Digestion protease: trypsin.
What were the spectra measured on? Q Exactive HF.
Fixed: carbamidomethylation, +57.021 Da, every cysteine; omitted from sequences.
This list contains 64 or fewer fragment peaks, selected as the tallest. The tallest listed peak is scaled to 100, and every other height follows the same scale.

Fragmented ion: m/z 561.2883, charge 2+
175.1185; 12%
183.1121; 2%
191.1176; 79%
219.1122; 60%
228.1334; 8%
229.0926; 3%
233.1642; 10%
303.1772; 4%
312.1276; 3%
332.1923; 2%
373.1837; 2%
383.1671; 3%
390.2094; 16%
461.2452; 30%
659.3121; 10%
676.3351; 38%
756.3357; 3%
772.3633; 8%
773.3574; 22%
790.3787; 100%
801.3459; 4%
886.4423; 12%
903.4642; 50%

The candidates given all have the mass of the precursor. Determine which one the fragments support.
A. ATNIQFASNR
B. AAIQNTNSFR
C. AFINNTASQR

Option C: AFINNTASQR.

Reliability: very high
Annotation: 175.1185 -> y1 | 191.1176 -> a2 | 219.1122 -> b2 | 228.1334 -> internal-IN | 229.0926 -> internal-NN | 303.1772 -> y2 | 332.1923 -> b3 | 373.1837 -> y3-NH3 | 390.2094 -> y3 | 461.2452 -> y4 | 659.3121 -> y6-NH3 | 676.3351 -> y6 | 772.3633 -> y7-H2O | 773.3574 -> y7-NH3 | 790.3787 -> y7 | 886.4423 -> y8-NH3 | 903.4642 -> y8